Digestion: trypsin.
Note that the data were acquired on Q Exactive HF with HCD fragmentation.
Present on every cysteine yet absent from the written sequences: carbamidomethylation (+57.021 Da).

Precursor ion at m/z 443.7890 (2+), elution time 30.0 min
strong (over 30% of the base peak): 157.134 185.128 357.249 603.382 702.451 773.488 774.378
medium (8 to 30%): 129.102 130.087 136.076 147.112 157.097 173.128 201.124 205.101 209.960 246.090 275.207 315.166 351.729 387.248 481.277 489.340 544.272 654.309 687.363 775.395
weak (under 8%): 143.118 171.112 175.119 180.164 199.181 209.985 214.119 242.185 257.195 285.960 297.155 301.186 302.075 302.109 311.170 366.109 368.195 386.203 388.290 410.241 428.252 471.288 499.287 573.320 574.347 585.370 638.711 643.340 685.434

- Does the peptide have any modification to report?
  Modifications to report: none.

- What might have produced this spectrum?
  1. IAVNTIKK [0.99]

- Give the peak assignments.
  * 129.102 = y1-H2O+
* 130.087 = y1-NH3+
* 143.118 = int AV-CO
* 147.112 = y1+
* 157.134 = a2+
* 171.112 = int AV
* 185.128 = b2+
* 214.119 = int VN
* 242.185 = int IK
* 257.195 = y2-H2O+
* 275.207 = y2+
* 351.729 = y6++
* 386.203 = int AVNT
* 387.248 = y7++
* 388.290 = y3+
* 428.252 = int VNTI
* 481.277 = b5-H2O+
* 489.340 = y4+
* 499.287 = b5+
* 585.370 = y5-H2O+
* 603.382 = y5+
* 702.451 = y6+
* 773.488 = y7+
Apparently also in the isolation window: ISNSEPLK (2+, m/z 444.24): b2+ 201.124, b3+ 315.166, y3+ 357.249, y5+ 573.320, y6+ 687.363